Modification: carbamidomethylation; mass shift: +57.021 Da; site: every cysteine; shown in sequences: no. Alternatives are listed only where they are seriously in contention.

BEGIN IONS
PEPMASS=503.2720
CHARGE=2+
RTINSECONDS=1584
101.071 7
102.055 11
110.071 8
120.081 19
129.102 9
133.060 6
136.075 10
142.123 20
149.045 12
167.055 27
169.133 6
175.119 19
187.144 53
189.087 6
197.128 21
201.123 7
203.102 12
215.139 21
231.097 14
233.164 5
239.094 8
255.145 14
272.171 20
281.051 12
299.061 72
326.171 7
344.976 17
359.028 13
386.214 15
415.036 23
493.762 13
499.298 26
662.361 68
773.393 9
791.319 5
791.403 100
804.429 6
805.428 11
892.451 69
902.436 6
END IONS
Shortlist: {"ITEYLNPR": 0.99}
PTMs: none
Molecular formula: C45H72N12O14
Protein match: GDP-polyphosphate phosphotransferase (ppk2, O05877)
Organism: Mycobacterium tuberculosis
Ion assignments: 102.055 is Imm-E; 136.075 is Imm-Y; 175.119 is y1; 187.144 is a2; 197.128 is b2-H2O; 203.102 is int TE-CO; 215.139 is b2; 231.097 is int TE; 255.145 is y2-NH3; 272.171 is y2; 326.171 is b3-H2O; 386.214 is y3; 499.298 is y4; 662.361 is y5; 773.393 is y6-H2O; 791.403 is y6; 892.451 is y7

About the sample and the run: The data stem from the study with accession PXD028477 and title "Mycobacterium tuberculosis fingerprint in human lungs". The study covers Homo sapiens and Mycobacterium tuberculosis H37Rv. Protease: trypsin. Instrument | Q Exactive HF-X.